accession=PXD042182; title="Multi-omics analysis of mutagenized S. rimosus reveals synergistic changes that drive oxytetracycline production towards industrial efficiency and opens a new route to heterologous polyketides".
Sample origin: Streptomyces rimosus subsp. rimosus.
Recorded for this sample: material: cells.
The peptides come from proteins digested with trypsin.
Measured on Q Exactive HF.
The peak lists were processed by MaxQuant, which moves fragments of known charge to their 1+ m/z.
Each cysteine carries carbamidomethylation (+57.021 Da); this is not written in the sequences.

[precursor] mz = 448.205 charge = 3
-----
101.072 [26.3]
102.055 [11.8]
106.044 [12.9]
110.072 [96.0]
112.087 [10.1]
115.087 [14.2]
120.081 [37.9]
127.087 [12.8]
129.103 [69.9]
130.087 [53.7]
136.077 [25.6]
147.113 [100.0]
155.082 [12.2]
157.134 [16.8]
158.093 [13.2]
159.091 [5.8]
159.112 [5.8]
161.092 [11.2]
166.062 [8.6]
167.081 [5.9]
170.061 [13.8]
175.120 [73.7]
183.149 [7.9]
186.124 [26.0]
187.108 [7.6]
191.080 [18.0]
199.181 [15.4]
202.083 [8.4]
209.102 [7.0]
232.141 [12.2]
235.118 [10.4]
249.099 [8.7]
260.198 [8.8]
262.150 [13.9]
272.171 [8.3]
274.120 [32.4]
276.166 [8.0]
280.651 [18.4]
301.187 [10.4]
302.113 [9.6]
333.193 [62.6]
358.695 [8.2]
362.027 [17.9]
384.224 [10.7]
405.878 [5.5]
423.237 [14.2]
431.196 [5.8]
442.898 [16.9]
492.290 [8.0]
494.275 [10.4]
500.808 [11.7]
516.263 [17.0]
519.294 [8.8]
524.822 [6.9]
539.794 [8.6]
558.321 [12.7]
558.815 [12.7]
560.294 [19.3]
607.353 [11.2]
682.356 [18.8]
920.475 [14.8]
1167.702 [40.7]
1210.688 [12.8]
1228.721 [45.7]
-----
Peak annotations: 101.072 = Imm-Q, 110.072 = Imm-H, 112.087 = Imm-R-NH3, 120.081 = Imm-F, 158.093 = y1-NH3, 175.120 = y1, 280.651 = y4²⁺, 358.695 = y6²⁺, 423.237 = y3, 516.263 = y9-NH3²⁺, 560.294 = y4, 920.475 = y8
What it could be: {"M[Oxidation]M[Oxidation]QGFGVHTFR": "confident, 99%"}
Elemental formula: C58H87N17O16S2; Calculated mass: 1341.5958 Da; Intensity explained: 27%; Cleavages seen: 5 of 10; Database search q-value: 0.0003; From protein: Catalase (katE, A0ABY3ZCM1); Species: Streptomyces rimosus; Precursor neutral mass: 1341.593 Da; Stretches of unproven order: M1-Q3, G4-F5, G6-V7, T9-F10